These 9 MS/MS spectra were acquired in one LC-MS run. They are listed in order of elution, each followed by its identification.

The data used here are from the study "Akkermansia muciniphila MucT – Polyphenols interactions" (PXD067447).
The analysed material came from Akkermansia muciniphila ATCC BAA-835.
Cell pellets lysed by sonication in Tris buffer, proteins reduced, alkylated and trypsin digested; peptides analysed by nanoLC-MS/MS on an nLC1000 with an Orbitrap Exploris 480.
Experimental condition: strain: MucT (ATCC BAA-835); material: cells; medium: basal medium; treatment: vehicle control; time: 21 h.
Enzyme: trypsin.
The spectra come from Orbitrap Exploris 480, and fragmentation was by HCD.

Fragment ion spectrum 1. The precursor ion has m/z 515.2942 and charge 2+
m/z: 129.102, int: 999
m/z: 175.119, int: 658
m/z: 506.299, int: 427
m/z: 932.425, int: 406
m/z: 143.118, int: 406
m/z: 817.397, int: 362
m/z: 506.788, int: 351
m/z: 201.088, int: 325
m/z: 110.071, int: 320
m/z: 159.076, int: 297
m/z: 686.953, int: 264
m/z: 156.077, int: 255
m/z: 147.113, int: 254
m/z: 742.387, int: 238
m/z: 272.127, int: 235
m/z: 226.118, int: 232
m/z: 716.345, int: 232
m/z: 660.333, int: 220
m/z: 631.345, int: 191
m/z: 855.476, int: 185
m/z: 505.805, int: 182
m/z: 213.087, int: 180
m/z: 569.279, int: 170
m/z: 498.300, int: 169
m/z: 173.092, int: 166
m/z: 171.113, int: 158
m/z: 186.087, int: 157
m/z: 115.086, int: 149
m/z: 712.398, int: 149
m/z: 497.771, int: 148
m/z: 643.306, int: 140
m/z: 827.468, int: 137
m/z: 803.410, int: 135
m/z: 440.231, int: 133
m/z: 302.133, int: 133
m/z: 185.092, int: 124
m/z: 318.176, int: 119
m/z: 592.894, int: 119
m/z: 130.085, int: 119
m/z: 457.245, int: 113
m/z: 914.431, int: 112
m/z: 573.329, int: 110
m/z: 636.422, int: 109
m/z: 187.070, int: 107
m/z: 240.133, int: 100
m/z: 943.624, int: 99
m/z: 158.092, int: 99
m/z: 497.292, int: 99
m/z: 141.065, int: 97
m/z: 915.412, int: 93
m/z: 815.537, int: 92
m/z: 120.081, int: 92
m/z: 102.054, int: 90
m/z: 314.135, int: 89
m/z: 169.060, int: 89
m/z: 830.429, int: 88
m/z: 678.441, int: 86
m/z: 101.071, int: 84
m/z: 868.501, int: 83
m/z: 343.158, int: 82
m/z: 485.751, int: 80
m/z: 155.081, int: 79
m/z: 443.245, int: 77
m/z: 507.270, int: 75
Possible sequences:
#1 GSGVRGEVIR - 0.90
Explained peaks: imm. E 102.054; y(1)-NH3 158.092; y(1) 175.119; b(5)-NH3 440.231; b(5) 457.245; y(4)-H2O 498.300; parent-NH3^2+ 506.788; y(5) 573.329; b(7) 643.306; y(6)-NH3 712.398; b(8) 742.387; a(9) 827.468; b(9) 855.476; y(8)-NH3 868.501

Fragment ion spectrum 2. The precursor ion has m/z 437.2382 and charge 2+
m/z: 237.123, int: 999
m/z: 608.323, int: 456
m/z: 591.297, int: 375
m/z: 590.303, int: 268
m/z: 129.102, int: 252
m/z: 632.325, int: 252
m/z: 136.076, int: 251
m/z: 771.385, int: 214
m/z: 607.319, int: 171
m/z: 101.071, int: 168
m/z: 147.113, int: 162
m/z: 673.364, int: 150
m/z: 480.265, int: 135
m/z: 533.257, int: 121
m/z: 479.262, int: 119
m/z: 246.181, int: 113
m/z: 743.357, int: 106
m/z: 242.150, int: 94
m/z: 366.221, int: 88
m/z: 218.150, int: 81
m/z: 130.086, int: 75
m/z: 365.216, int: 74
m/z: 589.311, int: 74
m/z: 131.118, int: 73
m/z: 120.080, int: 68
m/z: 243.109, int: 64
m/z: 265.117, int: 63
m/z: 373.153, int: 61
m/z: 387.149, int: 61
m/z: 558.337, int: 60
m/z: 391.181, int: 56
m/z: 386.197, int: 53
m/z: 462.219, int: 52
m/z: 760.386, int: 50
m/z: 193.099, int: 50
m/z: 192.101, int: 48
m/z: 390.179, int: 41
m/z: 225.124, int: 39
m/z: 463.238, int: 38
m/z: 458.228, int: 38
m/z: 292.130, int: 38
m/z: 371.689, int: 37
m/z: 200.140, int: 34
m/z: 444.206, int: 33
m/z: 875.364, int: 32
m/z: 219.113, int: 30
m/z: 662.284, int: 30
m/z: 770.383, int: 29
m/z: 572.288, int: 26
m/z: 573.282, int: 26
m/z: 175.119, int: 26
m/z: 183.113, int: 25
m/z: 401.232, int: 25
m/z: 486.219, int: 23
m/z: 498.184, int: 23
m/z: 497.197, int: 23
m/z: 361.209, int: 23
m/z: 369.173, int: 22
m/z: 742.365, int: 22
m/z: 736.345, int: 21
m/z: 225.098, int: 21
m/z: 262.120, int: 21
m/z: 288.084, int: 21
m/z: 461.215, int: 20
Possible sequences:
#1 IQVGDDVK - 0.99
Explained peaks: imm. Q 101.071; y(1)-H2O 129.102; y(1)-NH3 130.086; y(1) 147.113; b(2)-NH3 225.124; b(2) 242.150; y(2) 246.181; y(3) 361.209; y(7)-H2O^2+ 371.689; y(4)-H2O 458.228; y(5) 533.257; y(6) 632.325; y(7)-NH3 743.357; y(7) 760.386
Probably co-isolated: TYQNFAK/2 at m/z 436.22, with y(2) 218.150; b(2) 265.117; y(3) 365.216; y(4) 479.262; y(5) 607.319; y(6) 770.383

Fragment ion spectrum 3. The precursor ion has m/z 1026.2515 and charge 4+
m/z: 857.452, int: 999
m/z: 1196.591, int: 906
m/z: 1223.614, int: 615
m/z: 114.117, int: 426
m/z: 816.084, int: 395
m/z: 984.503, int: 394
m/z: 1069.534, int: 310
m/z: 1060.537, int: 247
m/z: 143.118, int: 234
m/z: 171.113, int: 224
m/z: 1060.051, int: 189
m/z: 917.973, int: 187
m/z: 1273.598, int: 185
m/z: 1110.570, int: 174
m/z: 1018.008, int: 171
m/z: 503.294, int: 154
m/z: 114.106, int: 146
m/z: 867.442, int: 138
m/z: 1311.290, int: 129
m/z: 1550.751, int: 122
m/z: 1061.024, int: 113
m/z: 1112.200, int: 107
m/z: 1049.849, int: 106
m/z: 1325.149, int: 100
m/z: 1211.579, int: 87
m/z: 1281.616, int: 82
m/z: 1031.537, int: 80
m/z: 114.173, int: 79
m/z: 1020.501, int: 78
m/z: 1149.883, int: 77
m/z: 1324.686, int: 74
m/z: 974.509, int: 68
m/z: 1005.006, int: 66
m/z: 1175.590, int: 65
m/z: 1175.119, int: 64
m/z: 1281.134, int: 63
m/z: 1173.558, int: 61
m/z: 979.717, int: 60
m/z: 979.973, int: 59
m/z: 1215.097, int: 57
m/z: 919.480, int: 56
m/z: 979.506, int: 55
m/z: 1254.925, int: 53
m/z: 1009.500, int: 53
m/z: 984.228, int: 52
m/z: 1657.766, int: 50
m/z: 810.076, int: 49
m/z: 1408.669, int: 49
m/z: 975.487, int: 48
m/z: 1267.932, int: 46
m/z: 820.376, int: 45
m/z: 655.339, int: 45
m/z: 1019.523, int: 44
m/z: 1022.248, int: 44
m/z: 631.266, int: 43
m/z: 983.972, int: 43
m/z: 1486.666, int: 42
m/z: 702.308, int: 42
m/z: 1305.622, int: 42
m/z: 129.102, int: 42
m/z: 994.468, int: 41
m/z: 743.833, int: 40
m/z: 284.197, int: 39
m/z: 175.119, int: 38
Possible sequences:
#1 AVLGENANWAGKNESDPETGNLTGSLEGRDTEVQGKTTR - 0.90
Explained peaks: a(2) 143.118; b(2) 171.113; y(1) 175.119; b(3) 284.197; b(7) 655.339; y(23)^3+ 816.084; b(16)-NH3^2+ 820.376; y(16)^2+ 867.442; y(17)^2+ 917.973; y(18)^2+ 974.509; y(19)^2+ 1031.537; y(30)^3+ 1049.849; y(20)^2+ 1060.051; y(21)^2+ 1110.570; y(32)^3+ 1149.883; y(33)^3+ 1173.558; y(34)^3+ 1211.579; y(23)-NH3^2+ 1215.097; y(23)^2+ 1223.614; y(36)^3+ 1273.598; y(24)^2+ 1281.134; y(37)^3+ 1311.290
Probably co-isolated: FREVLPDPDTPAPDQVTR/2 at m/z 1027.02, with y(4) 503.294; b(7) 857.452; b(9) 1069.534; y(11) 1196.591; y(13) 1408.669; b(14) 1550.751

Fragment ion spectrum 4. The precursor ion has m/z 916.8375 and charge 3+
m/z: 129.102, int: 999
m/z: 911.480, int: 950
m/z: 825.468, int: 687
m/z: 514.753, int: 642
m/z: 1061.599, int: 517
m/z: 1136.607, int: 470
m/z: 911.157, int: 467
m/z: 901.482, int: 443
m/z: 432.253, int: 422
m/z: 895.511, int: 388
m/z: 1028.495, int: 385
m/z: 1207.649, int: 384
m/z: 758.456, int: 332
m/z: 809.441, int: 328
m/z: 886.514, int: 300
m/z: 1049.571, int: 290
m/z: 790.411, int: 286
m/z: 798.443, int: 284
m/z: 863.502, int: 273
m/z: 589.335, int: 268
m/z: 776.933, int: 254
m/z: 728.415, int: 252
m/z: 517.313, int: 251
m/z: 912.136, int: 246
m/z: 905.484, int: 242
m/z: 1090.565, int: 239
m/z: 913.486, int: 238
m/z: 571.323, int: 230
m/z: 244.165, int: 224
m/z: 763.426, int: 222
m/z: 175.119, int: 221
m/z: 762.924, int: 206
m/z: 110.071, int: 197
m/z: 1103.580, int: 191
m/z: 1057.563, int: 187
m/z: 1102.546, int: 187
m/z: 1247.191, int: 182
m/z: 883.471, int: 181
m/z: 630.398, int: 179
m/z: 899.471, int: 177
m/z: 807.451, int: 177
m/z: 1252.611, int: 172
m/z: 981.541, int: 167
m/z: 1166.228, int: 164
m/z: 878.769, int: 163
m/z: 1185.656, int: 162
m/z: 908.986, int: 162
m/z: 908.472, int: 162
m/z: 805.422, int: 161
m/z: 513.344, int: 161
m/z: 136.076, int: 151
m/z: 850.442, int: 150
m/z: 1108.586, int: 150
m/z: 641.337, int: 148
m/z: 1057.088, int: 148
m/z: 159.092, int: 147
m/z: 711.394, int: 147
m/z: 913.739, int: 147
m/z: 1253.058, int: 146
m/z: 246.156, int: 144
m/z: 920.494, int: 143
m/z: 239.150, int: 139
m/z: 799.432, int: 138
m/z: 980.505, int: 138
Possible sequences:
#1 QKEQELKKLDSTLASYQQLTLQR - 0.90
Explained peaks: imm. Y 136.076; y(1) 175.119; b(2)-H2O 239.150; y(4) 517.313; y(5) 630.398; y(12)^2+ 711.394; y(6) 758.456; b(13)-NH3^2+ 762.924; b(13)-NH3^2+ isotope 763.426; b(14)-NH3^2+ 798.443; y(7) 886.514; parent-NH3^3+ 911.157; y(8) 1049.571; y(9) 1136.607; y(10) 1207.649

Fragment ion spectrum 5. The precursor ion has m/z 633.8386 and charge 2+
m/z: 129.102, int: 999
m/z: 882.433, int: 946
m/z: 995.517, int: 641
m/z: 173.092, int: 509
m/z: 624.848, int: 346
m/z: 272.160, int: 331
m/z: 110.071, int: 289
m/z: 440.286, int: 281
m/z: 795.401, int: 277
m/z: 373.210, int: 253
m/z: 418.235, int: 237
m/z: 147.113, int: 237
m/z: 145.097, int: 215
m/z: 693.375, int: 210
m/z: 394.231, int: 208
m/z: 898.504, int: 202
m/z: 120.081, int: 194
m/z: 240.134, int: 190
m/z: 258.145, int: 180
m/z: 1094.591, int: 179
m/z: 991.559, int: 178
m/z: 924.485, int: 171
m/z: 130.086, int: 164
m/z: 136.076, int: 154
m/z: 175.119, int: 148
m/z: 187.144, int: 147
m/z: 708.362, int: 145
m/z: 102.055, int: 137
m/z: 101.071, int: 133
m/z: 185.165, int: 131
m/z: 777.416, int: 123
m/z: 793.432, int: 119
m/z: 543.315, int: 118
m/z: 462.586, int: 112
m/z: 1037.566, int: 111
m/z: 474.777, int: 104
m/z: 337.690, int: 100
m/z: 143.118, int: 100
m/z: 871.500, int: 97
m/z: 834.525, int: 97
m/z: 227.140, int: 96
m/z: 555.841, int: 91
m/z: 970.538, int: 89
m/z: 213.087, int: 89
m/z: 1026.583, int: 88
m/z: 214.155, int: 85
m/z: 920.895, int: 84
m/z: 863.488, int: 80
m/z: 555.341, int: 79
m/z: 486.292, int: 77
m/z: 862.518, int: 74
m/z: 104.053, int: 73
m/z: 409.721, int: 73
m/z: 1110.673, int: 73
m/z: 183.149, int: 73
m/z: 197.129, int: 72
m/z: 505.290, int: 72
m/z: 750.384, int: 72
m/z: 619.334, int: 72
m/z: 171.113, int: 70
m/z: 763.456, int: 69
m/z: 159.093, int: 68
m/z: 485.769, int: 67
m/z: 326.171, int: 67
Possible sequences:
#1 TAVLSSSELFGR - 0.99
Explained peaks: imm. E 102.055; imm. F 120.081; a(2) 145.097; b(2) 173.092; y(1) 175.119; b(3) 272.160; y(6) 708.362; y(7) 795.401; y(8) 882.433; y(9) 995.517; y(10) 1094.591

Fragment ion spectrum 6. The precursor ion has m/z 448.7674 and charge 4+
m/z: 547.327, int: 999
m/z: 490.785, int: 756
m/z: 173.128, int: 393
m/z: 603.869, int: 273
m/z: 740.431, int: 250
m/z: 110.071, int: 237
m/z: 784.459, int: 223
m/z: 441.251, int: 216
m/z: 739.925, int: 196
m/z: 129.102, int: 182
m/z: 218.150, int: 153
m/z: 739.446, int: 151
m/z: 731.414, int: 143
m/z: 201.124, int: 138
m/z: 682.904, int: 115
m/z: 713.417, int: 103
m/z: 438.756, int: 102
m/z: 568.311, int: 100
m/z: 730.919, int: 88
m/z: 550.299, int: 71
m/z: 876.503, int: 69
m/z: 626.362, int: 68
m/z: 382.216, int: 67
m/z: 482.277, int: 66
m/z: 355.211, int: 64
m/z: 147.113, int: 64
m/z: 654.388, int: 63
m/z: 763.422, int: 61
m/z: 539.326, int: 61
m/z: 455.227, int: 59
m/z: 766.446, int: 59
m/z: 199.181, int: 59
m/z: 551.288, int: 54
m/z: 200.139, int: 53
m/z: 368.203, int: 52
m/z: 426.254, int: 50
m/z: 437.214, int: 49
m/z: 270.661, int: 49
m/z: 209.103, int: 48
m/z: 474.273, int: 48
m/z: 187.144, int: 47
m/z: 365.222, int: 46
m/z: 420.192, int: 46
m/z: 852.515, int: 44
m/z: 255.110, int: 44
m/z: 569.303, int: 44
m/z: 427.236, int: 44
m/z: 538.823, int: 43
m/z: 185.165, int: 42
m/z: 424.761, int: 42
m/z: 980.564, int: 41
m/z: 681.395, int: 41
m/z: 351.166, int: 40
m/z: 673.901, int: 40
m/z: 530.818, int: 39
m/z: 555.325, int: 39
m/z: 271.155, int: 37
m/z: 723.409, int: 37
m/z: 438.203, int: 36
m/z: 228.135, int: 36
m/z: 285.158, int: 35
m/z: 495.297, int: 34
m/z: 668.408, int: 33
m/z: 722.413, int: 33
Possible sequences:
#1 LSLNGTIIVARDIAHAK - 0.99
Explained peaks: imm. H 110.071; y(1)-H2O 129.102; y(1) 147.113; a(2) 173.128; y(2)-H2O 200.139; b(2) 201.124; AH internal 209.103; y(2) 218.150; LN internal 228.135; LNG internal 285.158; y(3) 355.211; y(10)^3+ 365.222; DIAH internal 437.214; y(8)^2+ 441.251; y(9)-NH3^2+ 482.277; y(9)^2+ 490.785; y(5) 539.326; y(10)^2+ 547.327; b(6)-H2O 568.311; y(11)^2+ 603.869; y(12)^2+ 654.388; y(13)-H2O^2+ 673.901; b(7)-H2O 681.395; y(13)^2+ 682.904; y(14)-H2O^2+ 730.919; y(14)-NH3^2+ 731.414; y(14)^2+ 739.925; y(14)^2+ isotope 740.431; y(9) 980.564

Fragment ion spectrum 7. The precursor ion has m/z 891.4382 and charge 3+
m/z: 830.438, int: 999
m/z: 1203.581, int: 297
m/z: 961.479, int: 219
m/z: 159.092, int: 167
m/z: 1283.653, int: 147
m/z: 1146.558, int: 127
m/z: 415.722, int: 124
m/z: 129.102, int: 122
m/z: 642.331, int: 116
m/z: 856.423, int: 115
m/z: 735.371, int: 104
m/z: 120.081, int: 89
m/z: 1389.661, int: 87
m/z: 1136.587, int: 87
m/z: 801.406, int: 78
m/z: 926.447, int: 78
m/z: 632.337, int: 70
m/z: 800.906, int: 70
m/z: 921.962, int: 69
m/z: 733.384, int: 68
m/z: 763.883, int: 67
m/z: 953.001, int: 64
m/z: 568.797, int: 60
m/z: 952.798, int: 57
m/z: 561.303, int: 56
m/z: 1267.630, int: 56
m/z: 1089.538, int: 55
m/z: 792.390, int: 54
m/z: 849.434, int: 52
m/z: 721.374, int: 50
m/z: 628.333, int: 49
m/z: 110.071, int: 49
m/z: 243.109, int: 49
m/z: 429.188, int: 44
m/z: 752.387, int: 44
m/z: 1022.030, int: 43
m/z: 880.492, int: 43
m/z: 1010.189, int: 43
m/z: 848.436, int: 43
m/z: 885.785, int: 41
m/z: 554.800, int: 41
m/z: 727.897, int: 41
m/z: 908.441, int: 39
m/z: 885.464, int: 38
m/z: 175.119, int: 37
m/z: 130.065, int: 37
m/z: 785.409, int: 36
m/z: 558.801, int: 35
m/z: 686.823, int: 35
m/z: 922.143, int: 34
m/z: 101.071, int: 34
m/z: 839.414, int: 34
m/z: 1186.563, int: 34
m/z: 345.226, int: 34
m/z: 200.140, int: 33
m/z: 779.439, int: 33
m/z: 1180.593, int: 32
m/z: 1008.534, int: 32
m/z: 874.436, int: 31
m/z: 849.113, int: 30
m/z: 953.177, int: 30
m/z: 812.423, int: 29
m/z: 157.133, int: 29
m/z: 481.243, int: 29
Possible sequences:
#1 AKTWQHSSPLFWGGQMPTASELGR - 0.99
Explained peaks: imm. Q 101.071; imm. H 110.071; imm. F 120.081; imm. W 159.092; y(1) 175.119; b(2) 200.140; GGQ internal 243.109; y(3) 345.226; y(8)^2+ 415.722; WGGQ internal 429.188; y(9)^2+ 481.243; y(5) 561.303; b(10)^2+ 568.797; y(6) 632.337; b(11)^2+ 642.331; y(13)-NH3^2+ 686.823; y(7) 733.384; b(12)^2+ 735.371; b(6) 752.387; b(13)^2+ 763.883; b(14)^2+ 792.390; y(8)-H2O 812.423; y(8) 830.438; b(7) 839.414; b(15)^2+ 856.423; b(8)-H2O 908.441; b(8) 926.447; y(9) 961.479; y(10) 1089.538; b(10) 1136.587; y(11) 1146.558; y(21)^2+ 1186.563; y(12) 1203.581; b(11) 1283.653; y(13) 1389.661

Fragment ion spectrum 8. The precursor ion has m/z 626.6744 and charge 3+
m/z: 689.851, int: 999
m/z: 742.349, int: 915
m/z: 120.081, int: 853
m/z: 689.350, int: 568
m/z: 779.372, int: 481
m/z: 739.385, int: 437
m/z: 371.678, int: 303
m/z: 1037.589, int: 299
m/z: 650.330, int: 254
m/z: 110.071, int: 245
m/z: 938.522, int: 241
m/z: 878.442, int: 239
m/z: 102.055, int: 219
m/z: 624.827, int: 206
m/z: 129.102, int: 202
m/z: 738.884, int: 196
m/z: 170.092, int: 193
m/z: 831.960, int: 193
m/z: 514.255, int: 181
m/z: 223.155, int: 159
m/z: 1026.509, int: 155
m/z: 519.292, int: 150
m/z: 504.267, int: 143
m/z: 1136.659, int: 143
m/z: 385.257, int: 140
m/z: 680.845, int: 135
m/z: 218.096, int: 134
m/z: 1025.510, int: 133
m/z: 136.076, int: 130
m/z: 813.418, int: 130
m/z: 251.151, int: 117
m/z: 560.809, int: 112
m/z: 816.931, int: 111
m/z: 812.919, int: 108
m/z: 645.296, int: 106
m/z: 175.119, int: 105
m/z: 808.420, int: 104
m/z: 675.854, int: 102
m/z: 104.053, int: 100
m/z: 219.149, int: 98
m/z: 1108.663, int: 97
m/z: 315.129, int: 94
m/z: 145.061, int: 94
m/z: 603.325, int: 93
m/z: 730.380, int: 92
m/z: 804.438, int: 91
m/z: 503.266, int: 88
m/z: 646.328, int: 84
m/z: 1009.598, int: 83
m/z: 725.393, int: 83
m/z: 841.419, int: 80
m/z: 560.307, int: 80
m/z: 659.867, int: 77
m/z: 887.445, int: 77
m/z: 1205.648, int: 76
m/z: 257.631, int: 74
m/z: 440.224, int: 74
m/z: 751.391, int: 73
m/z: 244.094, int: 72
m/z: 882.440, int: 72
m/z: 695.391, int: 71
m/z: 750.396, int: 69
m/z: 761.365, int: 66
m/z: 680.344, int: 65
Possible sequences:
#1 SGAPWRLLGVVPMHAMR - 0.99
Explained peaks: imm. M 104.053; imm. H 110.071; b(2) 145.061; y(1) 175.119; y(4)^2+ 257.631; y(6)^2+ 371.678; y(4) 514.255; y(5) 645.296; y(6) 742.349; b(7)-NH3 751.391; y(14)^2+ 831.960; y(7) 841.419; b(9) 938.522; a(10) 1009.598; b(10) 1037.589; a(11) 1108.663; b(11) 1136.659
Probably co-isolated: HIYRHTPTLEEVFVEMTRKD/4 at m/z 626.07, with b(2) 251.151; y(4) 519.292; y(5) 650.330; y(6) 779.372; b(6) 808.420; y(7) 878.442; y(8) 1025.510

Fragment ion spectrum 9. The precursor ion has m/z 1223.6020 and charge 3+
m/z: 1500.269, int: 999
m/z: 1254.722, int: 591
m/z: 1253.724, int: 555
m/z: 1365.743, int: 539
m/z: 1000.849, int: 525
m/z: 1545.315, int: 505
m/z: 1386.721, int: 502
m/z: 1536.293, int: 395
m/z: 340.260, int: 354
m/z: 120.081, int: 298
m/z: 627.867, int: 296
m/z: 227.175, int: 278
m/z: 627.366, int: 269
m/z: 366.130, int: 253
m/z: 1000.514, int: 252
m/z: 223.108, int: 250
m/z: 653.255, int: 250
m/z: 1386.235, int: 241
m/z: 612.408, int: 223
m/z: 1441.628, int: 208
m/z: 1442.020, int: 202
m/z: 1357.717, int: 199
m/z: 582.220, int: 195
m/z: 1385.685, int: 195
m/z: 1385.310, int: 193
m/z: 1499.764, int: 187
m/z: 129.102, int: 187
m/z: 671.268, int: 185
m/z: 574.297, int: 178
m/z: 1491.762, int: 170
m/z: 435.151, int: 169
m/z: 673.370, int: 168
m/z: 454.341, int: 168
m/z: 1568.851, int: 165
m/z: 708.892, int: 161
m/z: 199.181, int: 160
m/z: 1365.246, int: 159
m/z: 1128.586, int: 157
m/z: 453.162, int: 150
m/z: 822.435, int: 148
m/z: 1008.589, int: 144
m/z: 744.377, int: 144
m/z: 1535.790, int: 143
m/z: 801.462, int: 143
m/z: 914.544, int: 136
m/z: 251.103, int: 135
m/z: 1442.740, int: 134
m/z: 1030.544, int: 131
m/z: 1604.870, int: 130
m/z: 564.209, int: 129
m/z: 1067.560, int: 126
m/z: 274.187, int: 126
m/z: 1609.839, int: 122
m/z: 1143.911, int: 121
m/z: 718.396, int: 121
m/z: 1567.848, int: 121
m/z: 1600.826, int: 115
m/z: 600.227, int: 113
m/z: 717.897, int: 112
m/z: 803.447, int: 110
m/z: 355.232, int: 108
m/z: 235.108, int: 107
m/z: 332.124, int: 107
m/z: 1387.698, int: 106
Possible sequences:
#1 SYDSFAPMGPTFISADELGDGSGIPLELKVNGEVR - 0.85
#2 SYDSFAPM[Oxidation]GPTFISADELGDGAGIPLELKVNGEVR - 0.05
Explained peaks, taking the likeliest candidate: imm. F 120.081; a(2) 223.108; b(2) 251.103; y(2) 274.187; b(3) 366.130; b(4)-H2O 435.151; b(4) 453.162; y(5) 574.297; b(5)-H2O 582.220; b(5) 600.227; y(11)^2+ 627.366; y(11)^2+ isotope 627.867; b(6)-H2O 653.255; b(6) 671.268; y(6) 673.370; y(7) 801.462; y(8) 914.544; y(11) 1253.724; y(11) isotope 1254.722; y(29)^2+ 1499.764